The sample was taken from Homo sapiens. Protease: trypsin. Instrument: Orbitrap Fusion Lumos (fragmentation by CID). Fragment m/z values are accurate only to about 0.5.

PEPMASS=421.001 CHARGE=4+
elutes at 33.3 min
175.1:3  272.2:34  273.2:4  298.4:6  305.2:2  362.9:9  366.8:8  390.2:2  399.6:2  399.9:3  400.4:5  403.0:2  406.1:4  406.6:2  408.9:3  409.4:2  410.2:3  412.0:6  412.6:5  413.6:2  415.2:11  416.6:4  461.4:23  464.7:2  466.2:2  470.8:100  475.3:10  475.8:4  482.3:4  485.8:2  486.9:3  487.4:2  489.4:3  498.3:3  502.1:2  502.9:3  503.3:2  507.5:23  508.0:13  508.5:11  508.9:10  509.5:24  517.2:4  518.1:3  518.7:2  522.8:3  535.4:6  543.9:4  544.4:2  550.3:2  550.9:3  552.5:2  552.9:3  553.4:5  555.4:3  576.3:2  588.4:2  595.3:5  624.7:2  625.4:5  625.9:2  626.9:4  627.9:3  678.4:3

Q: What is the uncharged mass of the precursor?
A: 1679.975 Da; that is (m/z − 1.00728) times 4.

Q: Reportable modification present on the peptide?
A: Yes. The peptide carries the following: a TMTpro tag on the N-terminus.

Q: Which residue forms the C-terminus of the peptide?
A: Arginine (R)

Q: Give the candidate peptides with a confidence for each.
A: [TMTpro]-LASRPTRPPEPR (confident, 98%)

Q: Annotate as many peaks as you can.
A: b10 3+ 470.8, y2 272.2, a2 461.4, b5 2+ 415.2, y8 2+ 475.3, b7 3+ 362.9, b4 2+ 366.8, y5 595.3, b2 489.4, y1 175.1, y4 498.3

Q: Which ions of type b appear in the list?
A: b2, b4, b5, b7 and b10.